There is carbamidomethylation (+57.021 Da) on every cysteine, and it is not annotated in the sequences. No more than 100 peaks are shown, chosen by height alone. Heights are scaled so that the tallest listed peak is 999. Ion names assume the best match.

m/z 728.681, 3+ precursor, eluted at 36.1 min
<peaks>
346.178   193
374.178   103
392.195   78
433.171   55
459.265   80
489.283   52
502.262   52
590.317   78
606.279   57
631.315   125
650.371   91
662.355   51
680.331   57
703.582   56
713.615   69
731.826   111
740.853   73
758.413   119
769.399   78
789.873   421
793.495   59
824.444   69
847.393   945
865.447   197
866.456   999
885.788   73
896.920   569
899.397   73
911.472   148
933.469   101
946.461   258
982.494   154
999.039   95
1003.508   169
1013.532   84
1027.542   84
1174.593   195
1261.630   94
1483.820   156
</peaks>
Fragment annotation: y3 +GNR at 346.178; y4 +L at 459.265; y6 +FY at 769.399; y7 +P at 866.456; y8 +H at 1003.508; y8^2 at 502.262; y10 +GN at 1174.593; y11 +S at 1261.630; y11^2 at 631.315; y13^2 +VW(+31.99) at 789.873; y14^2 +D at 847.393; y15^2 +V at 896.920; y16^2 +V at 946.461; b5 at 606.279; y12-NH3^2 at 731.826; b3-H2O at 374.178; int. DVW(+31.99) at 433.171
Candidate: EYVVDVW(+31.99)SGNHPFYLGNR, 0.90
Molecular formula: C100H138N26O30
Share of listed intensity explained: 69%
Backbone bonds with an ion: 11 of 17
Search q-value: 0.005
Neutral mass: 2183.021 Da
Order not fixed by the main ion series: E1-Y2, V6-W7, G9-N10, F13-Y14, G16-R18

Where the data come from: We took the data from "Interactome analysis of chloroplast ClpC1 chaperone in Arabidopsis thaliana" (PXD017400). Sample from Arabidopsis thaliana. The proteins had been digested by trypsin. These spectra were measured on Q Exactive.